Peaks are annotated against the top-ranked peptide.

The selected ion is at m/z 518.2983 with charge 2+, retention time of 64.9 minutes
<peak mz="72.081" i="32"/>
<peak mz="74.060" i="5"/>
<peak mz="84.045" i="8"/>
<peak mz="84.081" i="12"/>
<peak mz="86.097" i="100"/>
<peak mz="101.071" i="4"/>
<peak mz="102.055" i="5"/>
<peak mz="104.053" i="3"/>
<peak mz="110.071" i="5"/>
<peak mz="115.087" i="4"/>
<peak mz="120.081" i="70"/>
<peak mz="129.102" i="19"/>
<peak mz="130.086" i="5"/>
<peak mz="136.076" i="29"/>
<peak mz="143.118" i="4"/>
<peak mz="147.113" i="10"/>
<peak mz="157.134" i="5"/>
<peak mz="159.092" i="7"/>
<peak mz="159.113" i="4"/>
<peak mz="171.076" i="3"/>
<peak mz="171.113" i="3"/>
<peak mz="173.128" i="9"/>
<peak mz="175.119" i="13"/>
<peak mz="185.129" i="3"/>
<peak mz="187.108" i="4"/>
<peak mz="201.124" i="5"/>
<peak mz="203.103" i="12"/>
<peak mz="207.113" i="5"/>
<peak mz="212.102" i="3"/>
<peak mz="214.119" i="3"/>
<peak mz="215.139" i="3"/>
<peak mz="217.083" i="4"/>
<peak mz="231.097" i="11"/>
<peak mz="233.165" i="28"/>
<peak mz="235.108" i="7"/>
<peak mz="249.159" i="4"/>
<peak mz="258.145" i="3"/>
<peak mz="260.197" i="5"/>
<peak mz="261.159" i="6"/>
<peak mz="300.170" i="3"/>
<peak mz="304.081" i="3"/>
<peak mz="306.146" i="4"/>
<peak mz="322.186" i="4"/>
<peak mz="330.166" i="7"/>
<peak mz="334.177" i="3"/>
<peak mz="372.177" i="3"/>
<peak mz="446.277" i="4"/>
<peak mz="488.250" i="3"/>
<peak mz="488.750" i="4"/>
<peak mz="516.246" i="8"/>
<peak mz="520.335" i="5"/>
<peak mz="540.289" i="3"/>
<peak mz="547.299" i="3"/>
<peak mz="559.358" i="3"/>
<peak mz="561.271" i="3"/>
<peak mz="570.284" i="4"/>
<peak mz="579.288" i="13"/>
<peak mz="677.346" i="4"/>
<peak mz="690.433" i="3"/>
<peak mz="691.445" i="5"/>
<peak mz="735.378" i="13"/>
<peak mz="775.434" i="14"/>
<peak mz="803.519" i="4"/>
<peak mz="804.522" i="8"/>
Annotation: 147.113: y_1 +K, 260.197: y_2 +I, 446.277: y_3 +W, 559.358: y_4 +L, 775.434: y_6 +SE, 261.159: b_2 +FL, 129.102: y_1-H2O, 130.086: y_1-NH3, 233.165: a_2, 173.128: LS-CO internal, 201.124: LS internal, 217.083: SE internal, 300.170: LW internal, 330.166: LSE internal, 516.246: SELW internal, 84.045: immonium E-H2O, 84.081: immonium K-NH3, 86.097: immonium L/I, 102.055: immonium E, 120.081: immonium F, 159.092: immonium W
Likeliest peptide: FLSELWIK
Posterior probability: 0.99
Alternative assignments: none close
Precursor error: +1.9 ppm; Explained intensity: 55%; Backbone bonds with an ion: 5 of 7; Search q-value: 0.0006; Neutral mass: 1034.582 Da

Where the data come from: The sample was prepared from Maribacter sp. MAR_2009_72. Sample conditions: strain: MAR_2009_72 (DSM 29384); material: cells; medium: HaHa_100V with 0.3 g/L casamino acids; treatment: galactose; dose: 2 g/L; time: harvest at OD600 0.25. enzyme=trypsin. Recorded with HCD fragmentation (instrument: Q Exactive HF).